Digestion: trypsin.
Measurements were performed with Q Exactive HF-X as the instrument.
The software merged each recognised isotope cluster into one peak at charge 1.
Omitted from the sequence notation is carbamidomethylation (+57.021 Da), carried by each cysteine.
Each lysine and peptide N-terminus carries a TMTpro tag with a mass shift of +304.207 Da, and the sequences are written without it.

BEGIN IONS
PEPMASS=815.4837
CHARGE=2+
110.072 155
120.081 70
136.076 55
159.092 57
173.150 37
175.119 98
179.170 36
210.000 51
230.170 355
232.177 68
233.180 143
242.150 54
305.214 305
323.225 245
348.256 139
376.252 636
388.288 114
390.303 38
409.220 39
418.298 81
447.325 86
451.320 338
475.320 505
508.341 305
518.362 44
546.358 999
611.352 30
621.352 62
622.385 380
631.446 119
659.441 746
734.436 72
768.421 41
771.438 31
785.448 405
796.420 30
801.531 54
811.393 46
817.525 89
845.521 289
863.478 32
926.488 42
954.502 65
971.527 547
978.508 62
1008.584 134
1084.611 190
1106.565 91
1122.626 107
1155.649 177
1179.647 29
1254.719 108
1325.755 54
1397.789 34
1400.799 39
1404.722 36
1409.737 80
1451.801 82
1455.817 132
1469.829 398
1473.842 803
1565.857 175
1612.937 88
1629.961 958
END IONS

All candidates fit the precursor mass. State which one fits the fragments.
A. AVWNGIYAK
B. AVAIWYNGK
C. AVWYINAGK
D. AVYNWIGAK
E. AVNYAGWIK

B, namely AVAIWYNGK.

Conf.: confident, 99%
Explained peaks:
| m/z | ion |
|---|---|
| 546.36 | b3 |
| 1629.96 | precursor |
| 659.44 | b4 |
| 376.25 | b1 |
| 971.53 | y5 |
| 475.32 | b2 |
| 785.45 | y4 |
| 622.39 | y3 |
| 451.32 | y1 |
| 508.34 | y2 |
| 305.21 | cleaved tag |
| 845.52 | b5 |
| 1084.61 | y6 |
| 1155.65 | y7 |
| 348.26 | a1 |
| 1008.58 | b6 |
| 631.45 | a4 |
| 1254.72 | y8 |
| 1122.63 | b7 |
| 817.53 | a5 |
| 447.33 | a2 |
| 954.50 | y5-NH3 |
| 159.09 | imm W |
| 136.08 | imm Y |
| 518.36 | a3 |
| 768.42 | y4-NH3 |
| 1179.65 | b8 |